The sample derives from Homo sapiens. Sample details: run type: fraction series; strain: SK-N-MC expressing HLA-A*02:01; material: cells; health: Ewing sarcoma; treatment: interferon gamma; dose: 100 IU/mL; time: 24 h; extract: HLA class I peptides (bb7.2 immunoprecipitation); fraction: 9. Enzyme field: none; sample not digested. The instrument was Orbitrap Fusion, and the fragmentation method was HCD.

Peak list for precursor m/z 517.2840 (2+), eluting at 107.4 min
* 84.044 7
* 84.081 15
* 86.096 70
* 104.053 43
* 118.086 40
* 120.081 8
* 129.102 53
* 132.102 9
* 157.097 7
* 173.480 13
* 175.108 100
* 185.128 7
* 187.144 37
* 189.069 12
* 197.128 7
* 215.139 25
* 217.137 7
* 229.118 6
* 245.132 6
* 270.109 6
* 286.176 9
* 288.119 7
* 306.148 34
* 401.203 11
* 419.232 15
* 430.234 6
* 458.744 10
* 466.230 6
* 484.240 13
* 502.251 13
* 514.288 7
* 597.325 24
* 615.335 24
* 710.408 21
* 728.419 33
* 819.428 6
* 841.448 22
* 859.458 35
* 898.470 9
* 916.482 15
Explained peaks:
ion	m/z
y1 +V	118.086
y2 +G	175.108
y3 +M	306.148
y4 +L	419.232
y8	819.428
b2 +TL	215.139
b3 +A	286.176
b5 +TD	502.251
b6 +I	615.335
b7 +L	728.419
b8 +M	859.458
b9 +G	916.482
y2-H2O	157.097
b2-H2O	197.128
b5-H2O	484.240
b6-H2O	597.325
b7-H2O	710.408
b8-H2O	841.448
b9-H2O	898.470
a2	187.144
int LA	185.128
int MG	189.069
int LM-CO	217.137
int DI	229.118
int LM	245.132
int ATD-H2O	270.109
int ATD	288.119
int LATD	401.203
imm. L/I	86.096
imm. M	104.053
Suggested sequence: TLATDILMGV, probability 99%
PTMs: none | Chemical formula: C45H80N10O15S | Explained intensity: 83% | Bonds covered: 7 of 9 | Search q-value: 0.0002 | Species: Homo sapiens | Measured neutral mass: 1032.553 Da